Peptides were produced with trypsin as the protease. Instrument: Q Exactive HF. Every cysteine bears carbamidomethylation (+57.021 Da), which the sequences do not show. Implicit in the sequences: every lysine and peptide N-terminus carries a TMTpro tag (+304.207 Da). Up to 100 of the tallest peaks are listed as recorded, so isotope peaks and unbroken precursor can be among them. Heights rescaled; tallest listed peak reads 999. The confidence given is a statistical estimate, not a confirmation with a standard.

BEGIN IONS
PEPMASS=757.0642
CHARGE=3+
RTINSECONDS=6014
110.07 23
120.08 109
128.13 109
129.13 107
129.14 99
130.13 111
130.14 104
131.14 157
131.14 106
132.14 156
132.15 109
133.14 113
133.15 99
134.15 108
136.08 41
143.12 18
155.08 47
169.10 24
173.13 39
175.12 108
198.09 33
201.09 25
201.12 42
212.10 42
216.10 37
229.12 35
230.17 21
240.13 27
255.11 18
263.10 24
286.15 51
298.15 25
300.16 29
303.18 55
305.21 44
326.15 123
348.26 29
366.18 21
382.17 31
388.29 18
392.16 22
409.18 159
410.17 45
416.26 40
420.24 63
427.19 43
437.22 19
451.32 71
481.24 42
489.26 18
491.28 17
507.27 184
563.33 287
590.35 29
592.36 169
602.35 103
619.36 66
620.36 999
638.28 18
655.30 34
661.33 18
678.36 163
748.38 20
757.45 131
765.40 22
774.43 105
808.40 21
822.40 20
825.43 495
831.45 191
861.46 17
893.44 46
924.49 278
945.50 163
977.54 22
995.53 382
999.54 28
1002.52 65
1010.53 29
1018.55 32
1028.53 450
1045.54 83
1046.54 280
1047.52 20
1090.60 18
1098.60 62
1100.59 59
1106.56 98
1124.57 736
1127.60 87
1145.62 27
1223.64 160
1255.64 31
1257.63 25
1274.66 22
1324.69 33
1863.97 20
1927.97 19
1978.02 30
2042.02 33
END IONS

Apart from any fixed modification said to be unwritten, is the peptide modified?
No, none.

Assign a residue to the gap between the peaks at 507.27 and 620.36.
Here the gap is 113.09, a match for leucine or isoleucine (L/I) with its residue mass of 113.08.

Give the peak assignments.
imm(F) = 120.08, reporter = 128.13, reporter = 129.13, reporter = 129.14, reporter = 130.13, reporter = 130.14, reporter = 131.14, reporter = 131.14, reporter = 132.14, reporter = 132.15, reporter = 133.14, reporter = 133.15, reporter = 134.15, internal-PG = 155.08, internal-SL-CO = 173.13, y1 = 175.12, internal-NT-H2O = 198.09, internal-EA = 201.09, internal-SL = 201.12, internal-PGG = 212.10, internal-NT = 216.10, internal-VE = 229.12, internal-FD = 263.10, y2-NH3 = 286.15, internal-VEA = 300.16, y2 = 303.18, tag ion = 305.21, internal-PGGN = 326.15, internal-FDF = 410.17, y3 = 416.26, b1 = 420.24, internal-PGGNT = 427.19, b2-H2O = 489.26, b2 = 507.27, y4 = 563.33, a3 = 592.36, b3-H2O = 602.35, b3 = 620.36, y5-NH3 = 661.33, y5 = 678.36, y13++ = 748.38, b5 = 774.43, y6-NH3 = 808.40, y6 = 825.43, b6 = 831.45, y7 = 924.49, b7 = 945.50, y8 = 995.53, a8 = 1018.55, b8-H2O = 1028.53, b8 = 1046.54, y9-H2O = 1106.56, y9 = 1124.57, b9-H2O = 1127.60, b9 = 1145.62, y10 = 1223.64, b10-NH3 = 1257.63, b10 = 1274.66, y11 = 1324.69

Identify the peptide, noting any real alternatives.
1. DSLPGGNTVEAVFDFIQR, probability 0.99

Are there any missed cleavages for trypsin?
There are none.

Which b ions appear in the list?
b1, b2, b3, b5, b6, b7, b8, b9 and b10.